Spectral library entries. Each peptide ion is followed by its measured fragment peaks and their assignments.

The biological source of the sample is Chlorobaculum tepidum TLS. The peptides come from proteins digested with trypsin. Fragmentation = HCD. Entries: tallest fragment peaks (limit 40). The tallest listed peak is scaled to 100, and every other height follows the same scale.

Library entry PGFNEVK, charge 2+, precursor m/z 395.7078
- (181.06, 11)
- (183.15, 13)
- (185.13, 12)
- (196.14, 12)
- (197.13, 13)
- (205.10, 15)
- (208.09, 11)
- (210.11, 14)
- (211.11, 11)
- (212.10, 41)
- (216.10, 13)
- (226.08, 32)
- (231.15, 12)
- (244.09, 86)
- (246.18, 69) y2
- (251.15, 11)
- (262.12, 26)
- (274.15, 17) a3
- (283.14, 19)
- (302.15, 33) b3
- (319.14, 31) GFN internal
- (353.00, 12)
- (357.21, 19) y3-18
- (371.17, 15)
- (391.16, 22) FNE internal
- (407.24, 12)
- (416.19, 45) b4
- (427.11, 12)
- (431.16, 26)
- (448.18, 57) GFNE internal
- (483.18, 11)
- (489.26, 15) y4
- (502.23, 22)
- (519.25, 14)
- (545.23, 48) b5
- (636.34, 23) y5
- (639.92, 11)
- (644.81, 13)
- (682.94, 11)
- (693.36, 100) y6
Chance of being right: 98%

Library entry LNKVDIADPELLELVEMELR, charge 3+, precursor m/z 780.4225
- (183.11, 9)
- (185.16, 8) LV-28 internal
- (199.11, 18) PE-28 internal
- (199.18, 8) LL-28 internal
- (201.12, 18) DI-28 internal
- (213.16, 9) LV internal
- (215.14, 10) EL-28 internal
- (227.10, 40) PE internal
- (227.18, 10) LL internal
- (228.13, 16) b2
- (229.12, 10) DI internal
- (233.17, 10)
- (243.13, 20) EL internal
- (261.09, 10) EM internal
- (271.18, 12) y2-17
- (288.20, 41) y2
- (340.19, 27) PEL internal
- (417.25, 12) y3
- (455.30, 12) b4
- (548.29, 56) y4
- (570.32, 12) b5
- (604.83, 9) b11^2
- (659.31, 8) y5-18
- (677.33, 82) y5
- (683.41, 17) b6
- (716.36, 22)
- (754.44, 12) b7
- (756.39, 10)
- (776.40, 100) y6
- (869.47, 39) b8
- (889.48, 70) y7
- (932.49, 9)
- (1000.51, 19) y8-18
- (1002.95, 8)
- (1018.52, 81) y8
- (1095.57, 45) b10
- (1131.61, 48) y9
- (1208.65, 27) b11
- (1244.69, 11) y10
- (1833.53, 8)
Chance of being right: 99%